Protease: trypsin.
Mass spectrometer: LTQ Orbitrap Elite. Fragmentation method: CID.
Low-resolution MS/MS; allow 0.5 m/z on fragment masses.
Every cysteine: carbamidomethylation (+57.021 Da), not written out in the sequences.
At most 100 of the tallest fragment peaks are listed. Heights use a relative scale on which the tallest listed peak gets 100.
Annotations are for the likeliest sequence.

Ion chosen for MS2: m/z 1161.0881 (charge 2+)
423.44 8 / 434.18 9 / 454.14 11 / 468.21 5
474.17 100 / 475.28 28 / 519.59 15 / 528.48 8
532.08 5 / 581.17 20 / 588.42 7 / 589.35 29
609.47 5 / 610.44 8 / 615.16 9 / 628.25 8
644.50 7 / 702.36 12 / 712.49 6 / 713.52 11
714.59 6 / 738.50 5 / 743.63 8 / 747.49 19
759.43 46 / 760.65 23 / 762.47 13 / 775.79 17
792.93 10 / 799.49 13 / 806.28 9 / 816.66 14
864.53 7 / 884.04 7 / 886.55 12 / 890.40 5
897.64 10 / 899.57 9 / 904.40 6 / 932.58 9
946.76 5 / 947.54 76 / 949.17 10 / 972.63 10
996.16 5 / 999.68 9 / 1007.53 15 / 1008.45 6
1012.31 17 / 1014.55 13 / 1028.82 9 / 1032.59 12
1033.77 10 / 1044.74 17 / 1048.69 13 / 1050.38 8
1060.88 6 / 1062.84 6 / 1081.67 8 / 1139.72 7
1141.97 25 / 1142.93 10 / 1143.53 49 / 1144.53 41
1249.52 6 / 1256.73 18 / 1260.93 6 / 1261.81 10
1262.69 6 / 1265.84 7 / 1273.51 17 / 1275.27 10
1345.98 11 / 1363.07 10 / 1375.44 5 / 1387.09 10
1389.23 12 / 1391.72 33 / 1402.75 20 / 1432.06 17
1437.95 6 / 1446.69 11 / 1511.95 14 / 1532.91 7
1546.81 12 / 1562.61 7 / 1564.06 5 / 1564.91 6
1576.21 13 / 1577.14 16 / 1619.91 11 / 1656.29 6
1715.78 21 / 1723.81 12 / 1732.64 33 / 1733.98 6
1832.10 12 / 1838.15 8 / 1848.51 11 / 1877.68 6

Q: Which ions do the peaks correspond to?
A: b5-H2O (468.21), y4 (474.17), y4 13C (475.28), y5 (589.35), y6 (702.36), y7 (759.43), y8 (890.40), a9 (904.40), b9 (932.58), y9 (947.54), b10-NH3 (1044.74), y10 (1048.69), y20^2 (1060.88), b11-NH3 or y11-H2O (1143.53), b12-NH3 (1256.73), b16 (1619.91), b17-NH3 (1715.78), b17 (1732.64)

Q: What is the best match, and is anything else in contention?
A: NSLGNLFSVEVLTGMGIDPAMR
Probability correct: 0.99

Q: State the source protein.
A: Ribosomal RNA small subunit methyltransferase A (rsmA, Q8XA14), residues 227 to 248.

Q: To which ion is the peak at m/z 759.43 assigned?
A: The peak at m/z 759.43 is y7: the last 7 residues (GIDPAMR), charge 1+.